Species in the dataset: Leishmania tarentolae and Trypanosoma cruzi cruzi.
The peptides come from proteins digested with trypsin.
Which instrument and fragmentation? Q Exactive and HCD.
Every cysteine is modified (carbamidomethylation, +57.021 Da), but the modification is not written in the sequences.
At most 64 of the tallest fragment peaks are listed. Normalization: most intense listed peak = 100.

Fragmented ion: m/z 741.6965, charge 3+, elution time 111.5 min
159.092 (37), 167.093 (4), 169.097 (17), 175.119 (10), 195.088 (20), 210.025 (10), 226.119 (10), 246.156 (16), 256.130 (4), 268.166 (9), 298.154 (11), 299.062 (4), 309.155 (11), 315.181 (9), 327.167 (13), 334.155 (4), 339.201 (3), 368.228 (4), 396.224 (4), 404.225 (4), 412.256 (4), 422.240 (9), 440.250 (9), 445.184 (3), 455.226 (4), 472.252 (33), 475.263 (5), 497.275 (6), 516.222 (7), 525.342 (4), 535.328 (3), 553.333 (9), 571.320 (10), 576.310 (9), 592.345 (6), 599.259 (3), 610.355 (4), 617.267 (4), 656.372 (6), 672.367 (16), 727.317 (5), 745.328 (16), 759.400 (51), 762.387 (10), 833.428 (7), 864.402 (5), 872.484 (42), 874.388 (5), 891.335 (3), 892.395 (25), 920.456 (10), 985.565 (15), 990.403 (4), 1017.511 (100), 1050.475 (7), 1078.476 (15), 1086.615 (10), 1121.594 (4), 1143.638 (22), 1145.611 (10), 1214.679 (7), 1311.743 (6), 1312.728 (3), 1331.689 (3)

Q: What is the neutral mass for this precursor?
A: From (m/z − 1.00728) × 3 we get 2222.068 Da.

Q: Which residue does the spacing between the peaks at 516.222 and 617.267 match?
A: Gap of 101.045 observed, consistent with residue mass 101.048 for threonine (T).

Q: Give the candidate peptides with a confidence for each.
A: HGSYATQFWKPSAWTAAASR
ID confidence: 0.99

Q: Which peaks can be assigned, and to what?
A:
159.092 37 Imm-W
167.093 4 a2
169.097 17 ?
175.119 10 y1
195.088 20 b2
210.025 10 ?
226.119 10 ?
246.156 16 ?
256.130 4 internal PSA
268.166 9 ?
298.154 11 ?
299.062 4 ?
309.155 11 ?
315.181 9 y3-H2O
327.167 13 ?
334.155 4 internal FW
339.201 3 ?
368.228 4 ?
396.224 4 ?
404.225 4 y4
412.256 4 ?
422.240 9 ?
440.250 9 ?
445.184 3 b4
455.226 4 ?
472.252 33 ?
475.263 5 y5
497.275 6 ?
516.222 7 b5
525.342 4 ?
535.328 3 ?
553.333 9 ?
571.320 10 ?
576.310 9 y6
592.345 6 ?
599.259 3 b6-H2O
610.355 4 ?
617.267 4 b6
656.372 6 ?
672.367 16 ?
727.317 5 b7-H2O
745.328 16 b7
759.400 51 ?
762.387 10 y7
833.428 7 y8
864.402 5 a8
872.484 42 ?
874.388 5 b8-H2O
891.335 3 ?
892.395 25 b8
920.456 10 y9
985.565 15 ?
990.403 4 ?
1017.511 100 y10
1050.475 7 a9
1078.476 15 b9
1086.615 10 ?
1121.594 4 ?
1143.638 22 ?
1145.611 10 y11
1214.679 7 ?
1311.743 6 ?
1312.728 3 ?
1331.689 3 y12
Likely also present: GLPAGTLLSTVPEAR, 2+, precursor 741.42. Ions: y2 at 246.16, b3 at 268.17, b4 at 339.20, b5 at 396.22, y4 at 472.25, b6 at 497.28, y5 at 571.32, b7 at 610.36, y6 at 672.37, y7 at 759.40, y8 at 872.48, y9 at 985.57, y10 at 1086.62, y11 at 1143.64, y12 at 1214.68